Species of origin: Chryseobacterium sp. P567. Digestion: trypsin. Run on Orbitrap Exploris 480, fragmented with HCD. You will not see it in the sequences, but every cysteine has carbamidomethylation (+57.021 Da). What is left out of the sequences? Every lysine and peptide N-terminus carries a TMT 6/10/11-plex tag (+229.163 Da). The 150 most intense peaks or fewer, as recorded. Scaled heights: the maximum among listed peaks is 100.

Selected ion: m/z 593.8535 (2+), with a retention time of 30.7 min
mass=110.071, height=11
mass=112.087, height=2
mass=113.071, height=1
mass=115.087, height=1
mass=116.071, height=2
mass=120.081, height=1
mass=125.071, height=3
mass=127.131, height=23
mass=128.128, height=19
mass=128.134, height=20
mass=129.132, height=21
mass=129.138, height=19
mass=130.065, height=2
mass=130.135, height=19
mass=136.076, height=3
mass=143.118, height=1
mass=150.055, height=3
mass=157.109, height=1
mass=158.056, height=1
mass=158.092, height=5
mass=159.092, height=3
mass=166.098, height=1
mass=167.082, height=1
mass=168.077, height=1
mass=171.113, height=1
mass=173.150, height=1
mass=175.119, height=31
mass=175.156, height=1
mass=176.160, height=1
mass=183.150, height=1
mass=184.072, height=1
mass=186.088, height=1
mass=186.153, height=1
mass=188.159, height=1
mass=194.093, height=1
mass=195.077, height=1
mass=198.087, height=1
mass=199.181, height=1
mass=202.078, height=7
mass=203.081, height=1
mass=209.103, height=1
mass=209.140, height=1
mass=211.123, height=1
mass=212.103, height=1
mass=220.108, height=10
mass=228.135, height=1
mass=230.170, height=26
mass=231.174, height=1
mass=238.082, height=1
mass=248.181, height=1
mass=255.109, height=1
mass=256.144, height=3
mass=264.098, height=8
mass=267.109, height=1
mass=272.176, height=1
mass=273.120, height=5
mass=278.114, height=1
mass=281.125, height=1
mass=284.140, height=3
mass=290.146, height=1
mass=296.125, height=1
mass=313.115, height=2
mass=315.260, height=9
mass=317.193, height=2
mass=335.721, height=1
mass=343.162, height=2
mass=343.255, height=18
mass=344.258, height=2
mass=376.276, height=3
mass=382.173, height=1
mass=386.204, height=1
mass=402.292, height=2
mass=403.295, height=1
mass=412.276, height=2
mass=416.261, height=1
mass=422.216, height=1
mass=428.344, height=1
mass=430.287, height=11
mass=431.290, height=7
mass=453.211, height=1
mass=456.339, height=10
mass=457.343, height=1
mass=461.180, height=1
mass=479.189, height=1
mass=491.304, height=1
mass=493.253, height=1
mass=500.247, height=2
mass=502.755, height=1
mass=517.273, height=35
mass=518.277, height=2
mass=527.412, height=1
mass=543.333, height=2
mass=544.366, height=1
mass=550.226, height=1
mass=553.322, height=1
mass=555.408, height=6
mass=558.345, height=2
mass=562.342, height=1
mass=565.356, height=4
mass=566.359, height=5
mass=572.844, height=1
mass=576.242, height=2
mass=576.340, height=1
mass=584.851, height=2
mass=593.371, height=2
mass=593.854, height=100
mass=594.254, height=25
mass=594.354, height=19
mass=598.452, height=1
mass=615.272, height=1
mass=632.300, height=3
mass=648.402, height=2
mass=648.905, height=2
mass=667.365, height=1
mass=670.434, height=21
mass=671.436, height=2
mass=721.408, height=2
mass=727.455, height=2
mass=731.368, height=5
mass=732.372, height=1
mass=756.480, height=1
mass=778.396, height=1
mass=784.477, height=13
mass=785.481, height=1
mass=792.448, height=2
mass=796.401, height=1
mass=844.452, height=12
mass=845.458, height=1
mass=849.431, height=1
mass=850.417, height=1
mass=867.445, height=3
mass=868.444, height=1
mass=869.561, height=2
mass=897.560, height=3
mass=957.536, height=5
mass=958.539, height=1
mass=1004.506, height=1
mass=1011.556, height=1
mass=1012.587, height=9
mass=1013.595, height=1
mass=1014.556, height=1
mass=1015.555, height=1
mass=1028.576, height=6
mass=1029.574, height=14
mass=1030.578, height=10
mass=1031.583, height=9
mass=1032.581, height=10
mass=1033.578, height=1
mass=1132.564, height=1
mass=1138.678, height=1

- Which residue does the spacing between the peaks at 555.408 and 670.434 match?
  The separation is 115.026, consistent with aspartate (D) at residue mass 115.027.

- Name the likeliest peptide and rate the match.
  LLVDGGLDR
Assignment confidence: 99%

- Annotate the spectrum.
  {"593.85": "prec²⁺", "517.27": "y5", "175.12": "y1", "230.17": "intact tag", "127.13": "reporter ion", "129.13": "reporter ion", "670.43": "b4", "128.13": "reporter ion", "130.14": "reporter ion", "128.13": "reporter ion", "129.14": "reporter ion", "594.35": "prec²⁺ M+1", "343.26": "b1", "784.48": "b6", "844.45": "y8", "456.34": "b2", "1012.59": "b8", "315.26": "a1", "555.41": "b3", "731.37": "y7", "158.09": "y1-NH3", "273.12": "y2-NH3", "632.30": "y6", "897.56": "b7", "727.46": "b5", "112.09": "immonium R-NH3", "518.28": "y5 M+1", "671.44": "b4 M+1", "584.85": "prec-H2O²⁺", "869.56": "a7", "344.26": "b1 M+1", "343.16": "int(DGGL)", "500.25": "y5-NH3", "1013.60": "b8 M+1", "845.46": "y8 M+1", "615.27": "y6-NH3", "785.48": "b6 M+1", "231.17": "intact tag M+1", "428.34": "a2", "386.20": "y3-NH3", "290.15": "y2", "228.14": "int(GGL)", "157.11": "y1-H2O", "756.48": "a6", "143.12": "int(GL-CO)", "527.41": "a3", "171.11": "int(GL)", "457.34": "b2 M+1", "732.37": "y7 M+1"}

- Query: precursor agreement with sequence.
  The expected m/z is 593.8533, making the error +0.4 ppm.

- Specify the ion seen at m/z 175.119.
  m/z 175.119 is assigned as y1, that is, the last residue (R), charge 1+.

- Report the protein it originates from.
  Patatin (EG352_01690, A0AAD1DU90, Chryseobacterium indologenes), residues 214 to 222 (shared; other genes: 1).

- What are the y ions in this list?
  y1, y2, y5, y6, y7 and y8.